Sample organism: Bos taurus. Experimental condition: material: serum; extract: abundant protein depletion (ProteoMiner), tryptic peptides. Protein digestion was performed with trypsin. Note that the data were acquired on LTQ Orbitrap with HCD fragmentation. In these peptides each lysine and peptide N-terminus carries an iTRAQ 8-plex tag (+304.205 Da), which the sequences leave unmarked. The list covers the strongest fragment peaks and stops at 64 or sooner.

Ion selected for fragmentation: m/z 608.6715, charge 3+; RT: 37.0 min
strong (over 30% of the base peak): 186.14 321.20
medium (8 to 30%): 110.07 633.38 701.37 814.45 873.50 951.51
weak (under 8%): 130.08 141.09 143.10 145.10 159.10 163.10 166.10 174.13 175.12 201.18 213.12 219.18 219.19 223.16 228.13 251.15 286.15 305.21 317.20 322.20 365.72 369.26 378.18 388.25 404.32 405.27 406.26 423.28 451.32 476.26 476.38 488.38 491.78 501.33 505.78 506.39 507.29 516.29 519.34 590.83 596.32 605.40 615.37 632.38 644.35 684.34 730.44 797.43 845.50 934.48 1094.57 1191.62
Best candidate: TLNPE[Methyl]HLGQGGVQR (0.90)
Formula: C71[13C]7H130N25[15N]O24
Mass error: -1.6 ppm
Protein's organism: Bos taurus
Measured neutral mass: 1822.993 Da
Residues whose order the peaks leave open: G10-Q13
Ion assignments: 110.07: H immonium, 175.12: y1, 228.13: int(LN), 286.15: y2-NH3, 305.21: tag ion, 378.18: int(PE[Methyl]H), 406.26: b1, 476.26: y9++, 501.33: b2-H2O, 505.78: b6++, 516.29: y5, 519.34: b2, 590.83: b8++, 596.32: y11++, 605.40: a3, 615.37: b3-H2O, 633.38: b3, 644.35: y6, 684.34: y7-NH3, 701.37: y7, 730.44: b4, 797.43: y8-NH3, 814.45: y8, 845.50: a5, 873.50: b5, 934.48: y9-NH3, 951.51: y9, 1094.57: y10, 1191.62: y11